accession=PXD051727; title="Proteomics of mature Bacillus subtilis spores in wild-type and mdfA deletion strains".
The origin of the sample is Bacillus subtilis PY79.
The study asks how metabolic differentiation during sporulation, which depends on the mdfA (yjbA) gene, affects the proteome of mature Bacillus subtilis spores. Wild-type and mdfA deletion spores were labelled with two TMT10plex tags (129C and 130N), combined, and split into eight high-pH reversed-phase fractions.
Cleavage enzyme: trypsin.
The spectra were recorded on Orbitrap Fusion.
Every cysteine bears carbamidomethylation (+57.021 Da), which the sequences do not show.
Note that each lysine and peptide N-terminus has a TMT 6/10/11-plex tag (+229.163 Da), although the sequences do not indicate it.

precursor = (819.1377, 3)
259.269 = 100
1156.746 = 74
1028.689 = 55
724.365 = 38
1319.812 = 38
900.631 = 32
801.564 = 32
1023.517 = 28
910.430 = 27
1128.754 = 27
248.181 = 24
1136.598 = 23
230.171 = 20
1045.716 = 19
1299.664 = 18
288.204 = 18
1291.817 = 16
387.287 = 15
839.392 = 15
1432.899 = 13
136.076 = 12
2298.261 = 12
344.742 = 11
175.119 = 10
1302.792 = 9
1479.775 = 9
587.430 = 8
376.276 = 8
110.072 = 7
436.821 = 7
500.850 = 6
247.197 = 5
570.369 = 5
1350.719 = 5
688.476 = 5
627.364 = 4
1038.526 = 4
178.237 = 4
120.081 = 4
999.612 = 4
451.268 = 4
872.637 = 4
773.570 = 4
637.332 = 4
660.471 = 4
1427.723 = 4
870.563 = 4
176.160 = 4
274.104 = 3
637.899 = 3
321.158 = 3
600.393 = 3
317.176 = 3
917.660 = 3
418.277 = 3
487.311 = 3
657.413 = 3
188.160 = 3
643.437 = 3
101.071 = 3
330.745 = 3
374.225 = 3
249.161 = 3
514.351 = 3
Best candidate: KTLVQQYLLADSGELYR
Chance of being right: 99%
Modifications: only the fixed ones
Share of listed intensity explained: 64%
Backbone bonds with an ion: 14 of 16
Species: Bacillus subtilis
Measured neutral mass: 2454.391 Da
Residues the ladder does not order: G13-E14, L15-Y16
Peak annotations: b6 (1156.746), b5 (1028.689), y6 (724.365), b7 (1319.812), b4 (900.631), b3 (801.564), y9 (1023.517), y8 (910.430), a6 (1128.754), y10 (1136.598), whole tag (230.171), y11 (1299.664), a7 (1291.817), y7 (839.392), b8 (1432.899), immonium Y (136.076), b2(2+) (344.742), y1 (175.119), b7-NH3 (1302.792), b1 (587.430), b6-NH3(2+) (570.369), b2 (688.476), y3 (451.268), a4 (872.637), a3 (773.570), y5 (637.332), y12 (1427.723), internal ADS (274.104), y2-NH3 (321.158), immonium Q (101.071)
Probably co-isolated: SGLLGISGFSSDLR/2 at m/z 819.46, with y2 (288.204), b2 (374.225), b3 (487.311), b4 (600.393), b5 (657.413), y10 (1038.526), b12 (1350.719)